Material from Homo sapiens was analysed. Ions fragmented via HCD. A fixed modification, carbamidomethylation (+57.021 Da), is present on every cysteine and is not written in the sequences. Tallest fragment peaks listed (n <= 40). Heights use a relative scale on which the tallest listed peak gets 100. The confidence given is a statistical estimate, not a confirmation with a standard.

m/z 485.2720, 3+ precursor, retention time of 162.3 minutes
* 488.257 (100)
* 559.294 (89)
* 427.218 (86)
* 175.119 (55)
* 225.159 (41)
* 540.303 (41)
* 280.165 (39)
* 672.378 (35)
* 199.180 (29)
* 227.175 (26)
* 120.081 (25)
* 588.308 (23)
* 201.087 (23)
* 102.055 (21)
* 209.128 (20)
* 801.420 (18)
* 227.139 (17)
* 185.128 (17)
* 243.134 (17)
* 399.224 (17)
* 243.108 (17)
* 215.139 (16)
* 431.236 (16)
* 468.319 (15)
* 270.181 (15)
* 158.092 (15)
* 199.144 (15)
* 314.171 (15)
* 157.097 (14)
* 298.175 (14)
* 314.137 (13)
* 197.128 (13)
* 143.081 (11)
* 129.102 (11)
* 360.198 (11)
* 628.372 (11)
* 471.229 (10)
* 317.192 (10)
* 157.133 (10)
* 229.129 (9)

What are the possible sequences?
1. [Acetyl]-LAAEILELAGNAAR (0.99)

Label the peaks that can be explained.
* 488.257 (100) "y5"
* 559.294 (89) "y6"
* 427.218 (86) "b4"
* 175.119 (55) "y1"
* 225.159 (41) "unassigned"
* 540.303 (41) "b5"
* 280.165 (39) "b3-H2O"
* 672.378 (35) "y7"
* 199.180 (29) "internal-IL-CO"
* 227.175 (26) "internal-IL"
* 120.081 (25) "unassigned"
* 588.308 (23) "unassigned"
* 201.087 (23) "internal-AE"
* 102.055 (21) "E immonium"
* 209.128 (20) "b2-H2O"
* 801.420 (18) "y8"
* 227.139 (17) "b2"
* 185.128 (17) "internal-LA"
* 243.134 (17) "internal-EI"
* 399.224 (17) "a4"
* 243.108 (17) "internal-AGN"
* 215.139 (16) "internal-EI-CO"
* 431.236 (16) "y4"
* 468.319 (15) "unassigned"
* 270.181 (15) "a3"
* 158.092 (15) "y1-NH3"
* 199.144 (15) "a2"
* 314.171 (15) "internal-AEI"
* 157.097 (14) "unassigned"
* 298.175 (14) "b3"
* 314.137 (13) "unassigned"
* 197.128 (13) "unassigned"
* 143.081 (11) "internal-AA"
* 129.102 (11) "unassigned"
* 360.198 (11) "unassigned"
* 628.372 (11) "unassigned"
* 471.229 (10) "y5-NH3"
* 317.192 (10) "y3"
* 157.133 (10) "internal-LA-CO"
* 229.129 (9) "y2-NH3"

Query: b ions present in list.
b2, b3, b4 and b5.

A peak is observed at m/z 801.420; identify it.
Ion y8 is the peak at m/z 801.420: the last 8 residues (ELAGNAAR), charge 1+.

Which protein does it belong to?
Core histone macro-H2A.2 (MACROH2A2, Q9P0M6), residues 56 to 69.